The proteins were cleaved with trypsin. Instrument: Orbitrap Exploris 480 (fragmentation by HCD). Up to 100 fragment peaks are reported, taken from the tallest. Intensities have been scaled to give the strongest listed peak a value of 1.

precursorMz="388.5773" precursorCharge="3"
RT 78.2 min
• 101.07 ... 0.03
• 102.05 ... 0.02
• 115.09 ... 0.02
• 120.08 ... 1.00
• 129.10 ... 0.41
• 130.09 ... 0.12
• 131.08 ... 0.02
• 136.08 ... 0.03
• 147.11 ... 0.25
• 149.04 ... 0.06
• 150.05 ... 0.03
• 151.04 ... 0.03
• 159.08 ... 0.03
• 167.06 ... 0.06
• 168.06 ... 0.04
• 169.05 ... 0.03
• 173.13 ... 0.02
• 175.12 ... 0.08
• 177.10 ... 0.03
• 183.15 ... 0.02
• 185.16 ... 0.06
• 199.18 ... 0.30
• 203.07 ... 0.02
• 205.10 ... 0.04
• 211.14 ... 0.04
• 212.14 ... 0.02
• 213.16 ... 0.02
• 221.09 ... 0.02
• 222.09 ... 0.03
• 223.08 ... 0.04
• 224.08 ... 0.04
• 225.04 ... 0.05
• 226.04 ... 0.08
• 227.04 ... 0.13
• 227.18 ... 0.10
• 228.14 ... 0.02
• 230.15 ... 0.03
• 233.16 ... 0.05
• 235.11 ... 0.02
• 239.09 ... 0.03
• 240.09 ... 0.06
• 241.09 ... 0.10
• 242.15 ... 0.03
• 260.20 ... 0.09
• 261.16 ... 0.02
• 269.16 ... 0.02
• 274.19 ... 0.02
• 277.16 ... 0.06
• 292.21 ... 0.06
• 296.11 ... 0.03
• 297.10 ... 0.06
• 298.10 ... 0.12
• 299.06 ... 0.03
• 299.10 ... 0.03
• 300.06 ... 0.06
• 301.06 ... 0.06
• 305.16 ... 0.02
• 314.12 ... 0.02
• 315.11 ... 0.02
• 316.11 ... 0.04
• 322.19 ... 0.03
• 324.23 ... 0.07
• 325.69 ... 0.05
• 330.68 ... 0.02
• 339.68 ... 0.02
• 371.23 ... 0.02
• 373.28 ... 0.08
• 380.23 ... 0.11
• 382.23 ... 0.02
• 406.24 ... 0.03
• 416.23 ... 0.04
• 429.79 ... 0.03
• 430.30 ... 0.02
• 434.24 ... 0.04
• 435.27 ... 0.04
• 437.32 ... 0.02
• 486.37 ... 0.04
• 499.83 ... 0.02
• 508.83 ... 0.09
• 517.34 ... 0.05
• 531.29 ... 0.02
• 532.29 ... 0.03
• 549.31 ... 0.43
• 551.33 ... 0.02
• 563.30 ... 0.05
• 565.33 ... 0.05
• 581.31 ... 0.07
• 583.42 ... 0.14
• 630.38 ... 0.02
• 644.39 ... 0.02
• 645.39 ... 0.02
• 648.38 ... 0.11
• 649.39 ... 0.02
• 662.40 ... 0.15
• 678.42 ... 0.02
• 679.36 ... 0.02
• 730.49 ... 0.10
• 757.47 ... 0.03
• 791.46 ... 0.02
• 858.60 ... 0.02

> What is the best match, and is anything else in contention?
FGTKFPLLIK - very strong, 99%

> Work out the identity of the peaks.
147.11: y1 | 260.20: y2 | 373.28: y3 | 486.37: y4 | 583.42: y5 | 292.21: y5++ | 730.49: y6 | 429.79: y7++ | 508.83: y9++ | 205.10: b2 | 434.24: b4 | 581.31: b5 | 339.68: b6++ | 129.10: y1-H2O | 130.09: y1-NH3 | 416.23: b4-H2O | 563.30: b5-H2O | 330.68: b6-H2O++ | 177.10: a2 | 406.24: a4 | 324.23: int(PLL) | 120.08: F immonium

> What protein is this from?
Phosphohexomutase (HMPREF2531_00768, A0A139LS27, Bacteroides intestinalis), residues 79 to 88; it is shared, with other genes numbering 4.